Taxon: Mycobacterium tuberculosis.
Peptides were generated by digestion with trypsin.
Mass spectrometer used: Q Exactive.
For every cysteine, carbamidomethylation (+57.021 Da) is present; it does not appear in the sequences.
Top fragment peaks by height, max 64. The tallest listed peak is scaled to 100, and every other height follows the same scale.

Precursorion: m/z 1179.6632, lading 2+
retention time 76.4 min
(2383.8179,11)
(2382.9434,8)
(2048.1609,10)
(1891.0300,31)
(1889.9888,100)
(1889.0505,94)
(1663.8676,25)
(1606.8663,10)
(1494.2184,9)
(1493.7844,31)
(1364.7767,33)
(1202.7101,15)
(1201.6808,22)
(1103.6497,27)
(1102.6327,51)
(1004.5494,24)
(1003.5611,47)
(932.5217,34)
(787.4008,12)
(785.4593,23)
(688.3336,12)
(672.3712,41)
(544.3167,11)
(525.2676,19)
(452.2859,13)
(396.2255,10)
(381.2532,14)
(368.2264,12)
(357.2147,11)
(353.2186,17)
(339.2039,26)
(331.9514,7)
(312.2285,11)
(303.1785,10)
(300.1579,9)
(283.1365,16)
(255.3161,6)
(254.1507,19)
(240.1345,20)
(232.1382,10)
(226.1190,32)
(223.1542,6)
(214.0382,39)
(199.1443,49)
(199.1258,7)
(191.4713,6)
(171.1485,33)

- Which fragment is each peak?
  * 1889.0505 = y18+
* 1102.6327 = y11+
* 199.1443 = b2+
* 1003.5611 = y10+
* 672.3712 = y7+
* 932.5217 = y9+
* 1364.7767 = y13+
* 171.1485 = a2+
* 226.1190 = int(PQ)
* 1493.7844 = y14+
* 785.4593 = y8+
* 1201.6808 = y12+
* 525.2676 = int(PQGLE)
* 283.1365 = int(PQG)
* 381.2532 = b4-H2O+
* 452.2859 = b5-H2O+
* 544.3167 = y5+
* 312.2285 = b3+
* 1606.8663 = y15+
* 232.1382 = y2+
* 303.1785 = y3+

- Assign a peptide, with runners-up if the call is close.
  VVISAPQGLEYVVAFLGALQAGR (0.99)